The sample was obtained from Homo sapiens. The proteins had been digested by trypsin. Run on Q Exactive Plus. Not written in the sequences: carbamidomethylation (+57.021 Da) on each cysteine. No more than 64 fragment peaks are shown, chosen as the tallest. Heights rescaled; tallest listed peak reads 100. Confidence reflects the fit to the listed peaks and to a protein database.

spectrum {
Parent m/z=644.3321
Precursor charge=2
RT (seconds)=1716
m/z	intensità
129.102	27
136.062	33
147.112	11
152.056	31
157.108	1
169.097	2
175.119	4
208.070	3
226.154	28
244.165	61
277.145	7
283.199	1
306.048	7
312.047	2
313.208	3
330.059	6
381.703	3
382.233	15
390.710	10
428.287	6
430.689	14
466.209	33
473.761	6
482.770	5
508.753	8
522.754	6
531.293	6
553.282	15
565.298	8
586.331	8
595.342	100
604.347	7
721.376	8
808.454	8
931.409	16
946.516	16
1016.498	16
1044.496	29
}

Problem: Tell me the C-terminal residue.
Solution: The residue is lysine (K).

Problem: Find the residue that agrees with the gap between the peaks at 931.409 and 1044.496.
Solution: Difference 113.087, in line with leucine or isoleucine (L/I) (residue mass 113.084).

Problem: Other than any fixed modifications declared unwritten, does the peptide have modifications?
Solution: Yes, the peptide is modified: phosphorylation on S3.

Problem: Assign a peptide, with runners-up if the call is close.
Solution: RRS(ph)PPADAIPK
ID confidence: almost certain

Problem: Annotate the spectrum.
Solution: y1-H2O = 129.102, y1 = 147.112, int(PA) = 169.097, y2-H2O = 226.154, y2 = 244.165, b2 = 313.208, b7-H3PO4^2+ = 381.703, b3-H3PO4 = 382.233, y4 = 428.287, b7^2+ = 430.689, b8^2+ = 466.209, b9-H3PO4^2+ = 473.761, b9^2+ = 522.754, int(PPADAI) = 565.298, prec-H3PO4^2+ = 595.342, y8 = 808.454, b8 = 931.409, b9-H3PO4 = 946.516, a9 = 1016.498, b9 = 1044.496

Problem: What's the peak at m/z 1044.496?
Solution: m/z 1044.496 corresponds to b9, i.e. the first 9 residues (RRSPPADAI), charge 1+.